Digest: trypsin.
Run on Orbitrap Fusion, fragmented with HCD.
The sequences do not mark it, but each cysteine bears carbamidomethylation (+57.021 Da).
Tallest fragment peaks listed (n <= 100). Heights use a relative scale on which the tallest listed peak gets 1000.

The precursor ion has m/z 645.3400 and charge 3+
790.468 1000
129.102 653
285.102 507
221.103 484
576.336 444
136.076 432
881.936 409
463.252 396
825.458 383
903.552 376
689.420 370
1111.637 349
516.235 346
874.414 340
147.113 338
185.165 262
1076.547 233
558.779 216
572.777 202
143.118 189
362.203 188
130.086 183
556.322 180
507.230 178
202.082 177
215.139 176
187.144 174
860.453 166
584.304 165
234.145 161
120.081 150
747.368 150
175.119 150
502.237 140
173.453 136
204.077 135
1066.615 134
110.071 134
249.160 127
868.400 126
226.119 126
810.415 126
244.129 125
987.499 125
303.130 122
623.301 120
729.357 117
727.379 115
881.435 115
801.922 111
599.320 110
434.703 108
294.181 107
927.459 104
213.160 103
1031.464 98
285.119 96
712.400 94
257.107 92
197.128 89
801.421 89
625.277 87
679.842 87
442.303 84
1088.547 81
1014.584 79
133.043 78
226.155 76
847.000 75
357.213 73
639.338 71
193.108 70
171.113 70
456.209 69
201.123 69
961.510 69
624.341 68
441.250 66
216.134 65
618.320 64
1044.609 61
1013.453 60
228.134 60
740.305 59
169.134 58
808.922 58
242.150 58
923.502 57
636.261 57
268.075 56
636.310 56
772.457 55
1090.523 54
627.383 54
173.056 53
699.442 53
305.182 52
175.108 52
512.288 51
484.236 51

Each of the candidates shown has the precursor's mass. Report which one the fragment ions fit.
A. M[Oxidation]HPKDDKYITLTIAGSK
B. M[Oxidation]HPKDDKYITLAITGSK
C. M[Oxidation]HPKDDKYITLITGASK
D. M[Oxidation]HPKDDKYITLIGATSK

Answer: C, M[Oxidation]HPKDDKYITLITGASK.

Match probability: 0.99
Peaks accounted for: 110.071 = imm(H) | 129.102 = y1-H2O | 130.086 = y1-NH3 | 136.076 = imm(Y) | 147.113 = y1 | 187.144 = int(IT-CO) | 197.128 = int(IT-H2O) | 215.139 = int(IT) | 216.134 = y2-H2O | 221.103 = b2-CH4SO | 226.155 = int(PK) | 234.145 = y2 | 244.129 = int(KD) | 257.107 = a2 | 285.102 = b2 | 305.182 = y3 | 362.203 = y4 | 434.703 = b7++ | 456.209 = int(PKDD) | 463.252 = y5 | 507.230 = b8-H2O++ | 516.235 = b8++ | 572.777 = b9++ | 576.336 = y6 | 584.304 = int(PKDDK) | 623.301 = b10++ | 625.277 = b5 | 639.338 = prec-H2O+++ | 679.842 = b11++ | 689.420 = y7 | 727.379 = b12-H2O++ | 740.305 = b6 | 747.368 = int(PKDDKY) | 772.457 = y8-H2O | 790.468 = y8 | 825.458 = y15++ | 868.400 = b7 | 903.552 = y9 | 1013.453 = b8-H2O | 1031.464 = b8 | 1066.615 = y10